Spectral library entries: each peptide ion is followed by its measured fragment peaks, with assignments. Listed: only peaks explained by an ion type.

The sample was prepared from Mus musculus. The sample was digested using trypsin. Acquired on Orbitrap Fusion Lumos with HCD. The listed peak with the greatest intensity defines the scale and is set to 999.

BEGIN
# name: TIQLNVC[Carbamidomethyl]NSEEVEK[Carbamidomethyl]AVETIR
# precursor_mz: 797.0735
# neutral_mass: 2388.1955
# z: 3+
Ion m/z & RA & label \\
187.144 & 999 & a2 \\
860.915 & 607 & y14(2+) \\
1002.559 & 539 & y8 \\
688.401 & 490 & y6 \\
343.199 & 374 & b3 \\
1101.625 & 357 & y9 \\
1230.668 & 342 & y10 \\
873.516 & 341 & y7 \\
1446.735 & 318 & y12 \\
1560.779 & 309 & y13 \\
215.139 & 289 & b2 \\
1720.807 & 278 & y14 \\
518.296 & 252 & y4 \\
617.364 & 247 & y5 \\
967.467 & 242 & y16(2+) \\
1359.714 & 242 & y11 \\
910.448 & 237 & y15(2+) \\
242.151 & 186 & IQ internal \\
389.252 & 178 & y3 \\
175.119 & 172 & y1 \\
228.135 & 165 & LN internal \\
186.124 & 159 & y3-H2O(2+) \\
214.156 & 152 & IQ-CO internal \\
780.901 & 146 & y13(2+) \\
852.404 & 137 & y14-NH3(2+) \\
197.129 & 131 & b2-H2O \\
1024.013 & 125 & y17(2+) \\
723.879 & 106 & y12(2+) \\
356.195 & 102 & QLN internal \\
275.082 & 94 & C[Carbamidomethyl]N internal \\
958.963 & 73 & y16-NH3(2+) \\
1079.027 & 70 & y18-H2O(2+) \\
437.258 & 67 & y7(2+) \\
772.384 & 62 & y13-NH3(2+) \\
1543.748 & 62 & y13-NH3 \\
374.153 & 62 & NVC[Carbamidomethyl] internal \\
133.043 & 62 & imm(C(cam)) \\
200.140 & 61 & LN-CO internal \\
327.204 & 59 & LNV internal \\
END
P(correct): 0.90

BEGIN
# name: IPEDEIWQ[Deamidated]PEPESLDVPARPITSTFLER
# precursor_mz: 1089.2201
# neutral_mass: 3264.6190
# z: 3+
Ion m/z & RA & label \\
1127.583 & 999 & y20(2+) \\
1285.165 & 613 & y22(2+) \\
743.927 & 535 & y13(2+) \\
584.260 & 372 & b5 \\
1014.543 & 317 & y18(2+) \\
471.174 & 310 & PEDE internal \\
1183.105 & 246 & y21-H2O(2+) \\
1192.126 & 174 & y21(2+) \\
342.131 & 162 & PED internal \\
556.265 & 146 & a5 \\
1341.709 & 125 & y23(2+) \\
669.347 & 122 & a6 \\
697.344 & 122 & b6 \\
175.119 & 111 & y1 \\
227.103 & 105 & PE internal \\
1370.749 & 103 & y12-NH3 \\
770.341 & 97 & PEDEIW internal \\
901.494 & 96 & y16(2+) \\
694.391 & 90 & y12(2+) \\
1063.583 & 88 & y9 \\
1463.734 & 62 & y25(2+) \\
1486.838 & 61 & y13 \\
455.216 & 56 & b4 \\
1528.254 & 56 & y26(2+) \\
542.250 & 54 & PESLD internal \\
1119.084 & 54 & y20-NH3(2+) \\
566.249 & 49 & b5-H2O \\
1406.223 & 48 & y24(2+) \\
883.423 & 47 & b7 \\
1079.062 & 45 & y19(2+) \\
443.179 & 44 & EPES internal \\
358.162 & 42 & DEI internal \\
199.107 & 38 & PE-CO internal \\
855.424 & 37 & a7 \\
159.091 & 35 & imm(W) \\
183.149 & 33 & a2 \\
211.144 & 32 & b2 \\
801.428 & 30 & y14(2+) \\
1276.155 & 30 & y22-H2O(2+) \\
1576.786 & 28 & y27(2+) \\
1118.581 & 28 & y20-H2O(2+) \\
1469.811 & 25 & y13-NH3 \\
245.078 & 24 & ED internal \\
340.185 & 24 & b3 \\
END
P(correct): 0.90

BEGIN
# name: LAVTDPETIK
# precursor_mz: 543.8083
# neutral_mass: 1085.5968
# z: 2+
Ion m/z & RA & label \\
587.343 & 999 & y5 \\
803.418 & 559 & y7 \\
185.129 & 478 & b2 \\
902.485 & 423 & y8 \\
157.134 & 378 & a2 \\
973.523 & 253 & y9 \\
702.369 & 190 & y6 \\
361.247 & 130 & y3 \\
328.152 & 127 & PET internal \\
129.102 & 92 & y1-H2O \\
310.141 & 75 & PET-H2O internal \\
147.113 & 73 & y1 \\
227.103 & 71 & PE internal \\
569.331 & 66 & y5-H2O \\
201.124 & 63 & VT internal \\
173.129 & 62 & VT-CO internal \\
441.235 & 58 & PETI internal \\
143.118 & 55 & AV-CO internal \\
260.198 & 43 & y2 \\
130.086 & 34 & y1-NH3 \\
284.198 & 34 & b3 \\
171.113 & 34 & AV internal \\
884.473 & 29 & y8-H2O \\
478.259 & 25 & y9-H2O(2+) \\
785.407 & 24 & y7-H2O \\
490.287 & 22 & y4 \\
183.113 & 22 & VT-H2O internal \\
END
P(correct): 0.99

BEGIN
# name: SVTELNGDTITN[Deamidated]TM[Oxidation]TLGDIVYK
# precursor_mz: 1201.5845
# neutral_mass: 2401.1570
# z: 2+
Ion m/z & RA & label \\
399.191 & 999 & b4-H2O \\
231.099 & 932 & TE internal \\
310.179 & 804 & y2 \\
187.109 & 709 & b2 \\
694.379 & 692 & y6 \\
270.146 & 677 & b3-H2O \\
1372.679 & 616 & y12 \\
159.114 & 609 & a2 \\
417.201 & 573 & b4 \\
1308.675 & 455 & y12-CH4SO \\
288.157 & 432 & b3 \\
409.246 & 431 & y3 \\
522.328 & 338 & y4 \\
344.186 & 304 & TEL internal \\
908.507 & 297 & y8 \\
147.113 & 276 & y1 \\
807.461 & 273 & y7 \\
512.268 & 240 & b5-H2O \\
203.103 & 236 & TE-CO internal \\
213.088 & 235 & TE-H2O internal \\
1485.751 & 220 & y13 \\
286.140 & 171 & LGD internal \\
1586.808 & 169 & y14 \\
129.103 & 168 & y1-H2O \\
637.351 & 159 & y5 \\
215.142 & 159 & TI internal \\
1758.850 & 156 & y16 \\
130.087 & 155 & y1-NH3 \\
1522.814 & 152 & y14-CH4SO \\
END
P(correct): 0.95